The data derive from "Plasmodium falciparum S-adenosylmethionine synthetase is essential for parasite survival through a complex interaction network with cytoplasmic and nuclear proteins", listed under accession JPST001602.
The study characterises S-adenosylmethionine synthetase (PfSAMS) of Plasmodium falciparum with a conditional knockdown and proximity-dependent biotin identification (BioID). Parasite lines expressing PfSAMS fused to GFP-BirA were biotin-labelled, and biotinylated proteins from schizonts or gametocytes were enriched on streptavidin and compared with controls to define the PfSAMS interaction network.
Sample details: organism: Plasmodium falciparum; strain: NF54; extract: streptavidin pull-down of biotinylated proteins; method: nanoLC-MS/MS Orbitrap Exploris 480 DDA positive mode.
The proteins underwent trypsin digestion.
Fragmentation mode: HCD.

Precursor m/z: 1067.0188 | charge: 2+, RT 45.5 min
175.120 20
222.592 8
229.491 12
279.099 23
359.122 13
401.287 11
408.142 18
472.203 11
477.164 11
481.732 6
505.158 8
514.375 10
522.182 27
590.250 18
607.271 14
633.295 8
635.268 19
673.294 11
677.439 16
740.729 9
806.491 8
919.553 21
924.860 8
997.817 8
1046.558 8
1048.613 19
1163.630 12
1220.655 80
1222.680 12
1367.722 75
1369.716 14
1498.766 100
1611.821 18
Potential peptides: {"YDENIMFGDEIEYIIIR": "secure, 99%"}
Formula: C97H145N21O31S; Calculated mass: 2132.0136 Da; Order not fixed by the main ion series: Y1-D2
Labelled peaks:
- y12, 1498.77
- y10, 1220.66
- y11, 1367.72
- b4, 522.18
- b2, 279.10
- y7, 919.55
- y1, 175.12
- b5, 635.27
- y8, 1048.61
- b3, 408.14
- y13, 1611.82
- y5, 677.44
- a5, 607.27
- internal DEN, 359.12
- y9, 1163.63
- y3, 401.29
- internal DENI, 472.20
- y4, 514.38
- y6, 806.49
- b4-NH3, 505.16